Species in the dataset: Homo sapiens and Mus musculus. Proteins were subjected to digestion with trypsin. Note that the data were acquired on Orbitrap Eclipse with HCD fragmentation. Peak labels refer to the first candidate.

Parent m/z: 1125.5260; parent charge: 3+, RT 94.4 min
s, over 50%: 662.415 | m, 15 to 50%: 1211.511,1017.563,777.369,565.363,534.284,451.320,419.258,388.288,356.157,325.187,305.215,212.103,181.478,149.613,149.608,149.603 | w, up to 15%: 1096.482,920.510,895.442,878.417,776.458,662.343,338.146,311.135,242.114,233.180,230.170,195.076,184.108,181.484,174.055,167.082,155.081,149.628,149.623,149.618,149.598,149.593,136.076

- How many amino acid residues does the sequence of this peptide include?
  Residues: 25.

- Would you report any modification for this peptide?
  Yes, record a TMTpro tag on the N-terminus, dioxidation on W6 and a TMTpro tag on K25.

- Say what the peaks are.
  451.320 y1 +K[TMTpro] | 565.363 y2 +N | 662.415 y3 +P | 776.458 y4 +N | 920.510 y6 +GS | 1017.563 y7 +P | 419.258 b1 +[TMTpro]-N | 534.284 b2 +D | 662.343 b3 +Q | 777.369 b4 +D | 878.417 b5 +T | 1096.482 b6 +W[Dioxidation] | 1211.511 b7 +D | 155.081 int PG | 184.108 int NP-CO | 212.103 int NP | 242.114 int PGS | 325.187 int PNL | 356.157 int PGSN | 136.076 Y immonium | 305.215 intact tag

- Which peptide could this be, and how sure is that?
  [TMTpro]-NDQDTW[Dioxidation]DYTNPNLSGQGDPGSNPNK[TMTpro]
Reliability: 90%
Competing matches: nothing close

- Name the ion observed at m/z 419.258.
  m/z 419.258: b1, the first residue (N), charge 1+.

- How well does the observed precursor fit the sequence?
  Theory gives m/z 1125.5266; the error is then -0.5 ppm.

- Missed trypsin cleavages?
  No site was missed.

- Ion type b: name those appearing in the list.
  b1, b2, b3, b4, b5, b6 and b7.